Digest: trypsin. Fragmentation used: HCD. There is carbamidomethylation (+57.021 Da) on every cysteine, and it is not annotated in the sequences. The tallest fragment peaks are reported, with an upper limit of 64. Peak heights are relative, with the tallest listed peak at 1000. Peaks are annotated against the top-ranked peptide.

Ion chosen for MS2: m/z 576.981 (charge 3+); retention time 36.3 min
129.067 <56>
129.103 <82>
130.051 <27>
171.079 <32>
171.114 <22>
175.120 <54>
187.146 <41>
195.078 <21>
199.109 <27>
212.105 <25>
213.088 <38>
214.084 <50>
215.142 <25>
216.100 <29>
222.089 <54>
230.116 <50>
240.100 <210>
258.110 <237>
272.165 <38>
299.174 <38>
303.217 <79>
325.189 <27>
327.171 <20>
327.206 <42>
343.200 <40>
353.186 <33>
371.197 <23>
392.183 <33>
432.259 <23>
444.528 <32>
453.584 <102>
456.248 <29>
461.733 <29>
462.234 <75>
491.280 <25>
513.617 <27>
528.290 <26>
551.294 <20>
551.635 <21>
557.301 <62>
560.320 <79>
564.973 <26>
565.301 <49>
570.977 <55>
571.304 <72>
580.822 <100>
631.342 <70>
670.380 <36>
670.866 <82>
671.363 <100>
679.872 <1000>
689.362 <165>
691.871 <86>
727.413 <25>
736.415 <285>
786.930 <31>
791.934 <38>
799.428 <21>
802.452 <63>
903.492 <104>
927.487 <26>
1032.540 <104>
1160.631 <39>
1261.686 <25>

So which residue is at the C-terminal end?
Residue: arginine (R).

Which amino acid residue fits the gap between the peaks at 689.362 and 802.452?
The peaks are 113.090 apart, matching leucine or isoleucine (L/I) with residue mass 113.084.

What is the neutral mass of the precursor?
1727.921 Da = 3 × (m/z − 1.00728).

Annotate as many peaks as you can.
129.067 a1 | 171.114 int PT-CO | 175.120 y1 | 187.146 int TL-CO | 199.109 int PT | 215.142 int TL | 230.116 a2 | 240.100 b2-H2O | 258.110 b2 | 303.217 y2 | 327.206 int PTK | 343.200 a3 | 353.186 b3-H2O | 371.197 b3 | 432.259 y3 | 453.584 y11^3 | 456.248 int PTKE | 491.280 y12^3 | 551.294 b5-H2O | 557.301 int PTKET | 560.320 y4 | 570.977 precursor-H2O^3 | 571.304 precursor-NH3^3 | 580.822 y9^2 | 631.342 y10^2 | 670.380 int PTKETI | 670.866 y11-H2O^2 | 671.363 y11-NH3^2 | 679.872 y11^2 | 689.362 y5 | 727.413 y12-H2O^2 | 736.415 y12^2 | 786.930 y13^2 | 802.452 y6 | 903.492 y7 | 927.487 b8 | 1032.540 y8 | 1160.631 y9 | 1261.686 y10

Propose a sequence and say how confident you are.
#1 (+42.01)-NTLPTKETIEQEKR [0.99]